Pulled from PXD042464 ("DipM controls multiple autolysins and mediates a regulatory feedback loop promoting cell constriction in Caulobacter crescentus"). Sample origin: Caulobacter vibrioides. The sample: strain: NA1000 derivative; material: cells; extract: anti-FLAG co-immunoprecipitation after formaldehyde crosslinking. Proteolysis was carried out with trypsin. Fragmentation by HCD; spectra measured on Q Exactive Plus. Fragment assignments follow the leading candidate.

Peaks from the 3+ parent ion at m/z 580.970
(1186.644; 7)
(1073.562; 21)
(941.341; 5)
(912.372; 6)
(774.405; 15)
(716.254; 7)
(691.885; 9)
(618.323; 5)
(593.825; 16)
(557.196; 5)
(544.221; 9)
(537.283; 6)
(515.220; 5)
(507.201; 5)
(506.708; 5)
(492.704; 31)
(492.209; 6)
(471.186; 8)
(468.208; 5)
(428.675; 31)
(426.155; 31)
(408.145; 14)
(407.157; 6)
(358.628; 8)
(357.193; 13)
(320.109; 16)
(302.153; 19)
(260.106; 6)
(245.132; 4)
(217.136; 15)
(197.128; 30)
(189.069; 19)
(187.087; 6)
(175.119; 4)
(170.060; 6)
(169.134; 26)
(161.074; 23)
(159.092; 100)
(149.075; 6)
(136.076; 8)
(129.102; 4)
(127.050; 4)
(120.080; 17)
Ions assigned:
y1-H2O	129.102
immonium W	159.092
y10++	537.283
y11++	593.825
y5	618.323
y13++	691.885
y7	774.405
y10	1073.562
y11	1186.644
Candidates, best first:
1) GDWPVIGLEGVDEARK | 90%
Chemical formula: C77H121N21O25
Calculated monoisotopic mass: 1739.8842 Da
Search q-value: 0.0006
Protein: Xaa-pro dipeptidyl-peptidase (CCNA_02237, A0A0H3CBJ5)
Location: 375-390
Species: Caulobacter vibrioides
Residues the ladder does not order: G1-W3, P4-V5, G7-E9, G10-V11, D12-K16